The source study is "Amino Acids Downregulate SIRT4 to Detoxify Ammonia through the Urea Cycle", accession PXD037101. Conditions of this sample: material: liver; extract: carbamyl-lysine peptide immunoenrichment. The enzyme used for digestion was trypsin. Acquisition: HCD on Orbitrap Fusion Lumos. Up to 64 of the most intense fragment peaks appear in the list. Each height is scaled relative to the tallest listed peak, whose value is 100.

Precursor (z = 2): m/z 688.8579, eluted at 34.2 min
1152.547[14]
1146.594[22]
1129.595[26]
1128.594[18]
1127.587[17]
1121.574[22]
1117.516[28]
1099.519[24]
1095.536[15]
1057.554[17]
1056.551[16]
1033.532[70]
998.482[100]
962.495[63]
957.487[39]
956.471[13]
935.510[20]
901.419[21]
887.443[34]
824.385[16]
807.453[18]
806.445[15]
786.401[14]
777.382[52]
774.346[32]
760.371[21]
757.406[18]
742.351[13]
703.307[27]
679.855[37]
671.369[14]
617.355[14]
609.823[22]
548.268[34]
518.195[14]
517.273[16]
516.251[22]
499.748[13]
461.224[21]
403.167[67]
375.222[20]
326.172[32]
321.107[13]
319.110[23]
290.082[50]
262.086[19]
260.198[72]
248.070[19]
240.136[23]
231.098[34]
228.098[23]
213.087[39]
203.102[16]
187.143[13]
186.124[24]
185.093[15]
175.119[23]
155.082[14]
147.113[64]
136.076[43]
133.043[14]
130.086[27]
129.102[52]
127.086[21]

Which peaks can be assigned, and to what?
147.113 [y1 +K], 260.198 [y2 +L], 375.222 [y3 +D], 617.355 [y5 +IE], 777.382 [y6 +C(cam)], 962.495 [y7 +K(cam)], 1033.532 [y8 +A], 517.273 [y8++], 231.098 [b2 +ET], 760.371 [b6], 1117.516 [b9 +IED], 129.102 [y1-H2O], 130.086 [y1-NH3], 1128.594 [y9-H2O], 1129.595 [y9-NH3], 213.087 [b2-H2O], 326.172 [b3-H2O], 742.351 [b6-H2O], 1099.519 [b9-H2O], 203.102 [a2], 679.855 [precursor-H2O++], 403.167 [int(C(cam)IE)], 518.195 [int(C(cam)IED)], 133.043 [imm. C(cam)]

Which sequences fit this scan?
* ETIAK(cam)C(cam)IEDLK, fairly high, 90%